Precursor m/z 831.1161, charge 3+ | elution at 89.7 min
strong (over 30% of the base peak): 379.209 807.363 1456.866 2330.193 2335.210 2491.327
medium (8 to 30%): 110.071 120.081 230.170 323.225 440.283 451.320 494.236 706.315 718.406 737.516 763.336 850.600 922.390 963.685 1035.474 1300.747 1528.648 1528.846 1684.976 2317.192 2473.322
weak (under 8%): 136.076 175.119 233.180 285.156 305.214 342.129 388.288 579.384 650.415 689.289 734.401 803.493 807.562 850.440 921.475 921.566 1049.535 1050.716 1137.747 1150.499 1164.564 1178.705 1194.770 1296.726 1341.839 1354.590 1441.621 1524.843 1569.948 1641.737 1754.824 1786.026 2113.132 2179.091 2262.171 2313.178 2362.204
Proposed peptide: [TMTpro]-K[TMTpro]LLSSGFDIDTPDDFGR
Posterior probability: 0.99
Elemental formula: C99[13C]14H177N23[15N]4O35
Precursor error: +0.5 ppm
Share of listed intensity explained: 57%
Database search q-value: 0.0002
Species: Rattus norvegicus
Peak identities: 120.081 [imm. F] | 175.119 [y1] | 305.214 [tag ion] | 379.209 [y3] | 494.236 [y4] | 689.289 [y6-17] | 706.315 [y6] | 737.516 [b1] | 807.363 [y7] | 850.600 [b2] | 922.390 [y8] | 963.685 [b3] | 1035.474 [y9] | 1050.716 [b4] | 1137.747 [b5] | 1150.499 [y10] | 1194.770 [b6] | 1341.839 [b7] | 1354.590 [y12] | 1441.621 [y13] | 1456.866 [b8] | 1528.648 [y14] | 1569.948 [b9] | 1641.737 [y15] | 1684.976 [b10] | 1754.824 [y16] | 1786.026 [b11] | 2113.132 [b14] | 2491.327 [prec]

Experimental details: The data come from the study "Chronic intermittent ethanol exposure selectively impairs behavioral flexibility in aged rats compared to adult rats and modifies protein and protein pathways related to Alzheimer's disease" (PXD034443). Organism: Rattus norvegicus. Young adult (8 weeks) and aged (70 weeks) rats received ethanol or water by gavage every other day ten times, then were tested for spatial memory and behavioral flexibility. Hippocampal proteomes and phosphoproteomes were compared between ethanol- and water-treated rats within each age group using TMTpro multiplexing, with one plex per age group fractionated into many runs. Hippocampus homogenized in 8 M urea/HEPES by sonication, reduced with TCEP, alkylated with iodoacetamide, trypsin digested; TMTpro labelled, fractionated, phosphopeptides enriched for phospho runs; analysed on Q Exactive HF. Sample conditions: material: hippocampus; time: young adult (8 weeks old at start); tmt mix: ethanol gavage and water gavage rats; fraction: 8. Peptides were generated by digestion with trypsin. MS instrument: Q Exactive HF.